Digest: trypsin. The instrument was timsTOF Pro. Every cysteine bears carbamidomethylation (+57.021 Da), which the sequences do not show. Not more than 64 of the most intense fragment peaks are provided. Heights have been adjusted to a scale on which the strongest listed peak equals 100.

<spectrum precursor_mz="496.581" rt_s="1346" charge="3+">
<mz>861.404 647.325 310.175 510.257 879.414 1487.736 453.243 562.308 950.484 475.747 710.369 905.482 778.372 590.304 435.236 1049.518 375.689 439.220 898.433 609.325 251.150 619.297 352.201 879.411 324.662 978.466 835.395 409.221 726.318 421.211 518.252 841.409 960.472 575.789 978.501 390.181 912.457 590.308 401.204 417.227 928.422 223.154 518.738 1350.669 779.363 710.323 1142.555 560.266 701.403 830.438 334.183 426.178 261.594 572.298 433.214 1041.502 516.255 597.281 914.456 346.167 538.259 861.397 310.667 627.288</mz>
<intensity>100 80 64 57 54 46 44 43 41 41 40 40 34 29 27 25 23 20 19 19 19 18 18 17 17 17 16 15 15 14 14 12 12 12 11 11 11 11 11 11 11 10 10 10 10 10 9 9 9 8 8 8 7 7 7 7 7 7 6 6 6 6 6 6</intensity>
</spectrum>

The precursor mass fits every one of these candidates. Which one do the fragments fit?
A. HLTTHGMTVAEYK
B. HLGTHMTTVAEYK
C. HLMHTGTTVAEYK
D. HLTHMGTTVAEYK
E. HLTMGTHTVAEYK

(A)
Matched b and y ions per candidate: 20 for A, 13 for B, 12 for C, 13 for D and 13 for E.

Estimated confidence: 0.99
Peak assignments: a2 at 223.15, b2 at 251.15, y2 at 310.18, b3-H2O at 334.18, b3 at 352.20, internal-TVAE at 401.20, y7(2+) at 421.21, b4-H2O at 435.24, y3 at 439.22, b4 at 453.24, y4 at 510.26, b10-H2O(2+) at 516.26, y9(2+) at 518.25, y10-NH3(2+) at 560.27, a5 at 562.31, b5-H2O at 572.30, b5 at 590.30, y5 at 609.33, y11(2+) at 619.30, b6 at 647.33, y6 at 710.37, b7 at 778.37, y7 at 841.41, b8-H2O at 861.40, b8 at 879.41, y8 at 898.43, a9 at 950.48, b9-H2O at 960.47, b9 at 978.47, b10 at 1049.52, y12 at 1350.67, precursor at 1487.74